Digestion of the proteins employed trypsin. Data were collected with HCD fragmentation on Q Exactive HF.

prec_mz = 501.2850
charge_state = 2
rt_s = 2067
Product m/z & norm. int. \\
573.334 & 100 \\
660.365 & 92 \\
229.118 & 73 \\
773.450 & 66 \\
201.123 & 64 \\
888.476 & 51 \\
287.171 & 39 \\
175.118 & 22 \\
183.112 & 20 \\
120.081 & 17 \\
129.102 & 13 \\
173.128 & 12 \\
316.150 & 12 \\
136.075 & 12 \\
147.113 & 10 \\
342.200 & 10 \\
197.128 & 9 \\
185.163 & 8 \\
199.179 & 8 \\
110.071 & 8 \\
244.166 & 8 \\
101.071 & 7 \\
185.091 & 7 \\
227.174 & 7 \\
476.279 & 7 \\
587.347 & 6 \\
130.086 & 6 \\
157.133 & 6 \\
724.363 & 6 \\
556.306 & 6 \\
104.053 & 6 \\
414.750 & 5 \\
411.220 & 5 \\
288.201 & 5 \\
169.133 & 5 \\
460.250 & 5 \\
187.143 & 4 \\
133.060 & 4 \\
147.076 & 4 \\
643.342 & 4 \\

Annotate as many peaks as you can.
175.118 [y(1)], 185.091 [int. SP], 201.123 [a(2)], 229.118 [b(2)], 287.171 [y(5) 2+], 288.201 [y(2)], 316.150 [int. DIS], 342.200 [b(3)], 411.220 [b(4)-H2O], 476.279 [y(4)], 556.306 [y(5)-NH3], 573.334 [y(5)], 643.342 [y(6)-NH3], 660.365 [y(6)], 773.450 [y(7)], 888.476 [y(8)]

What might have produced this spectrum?
IDISPSTLR, probability 99%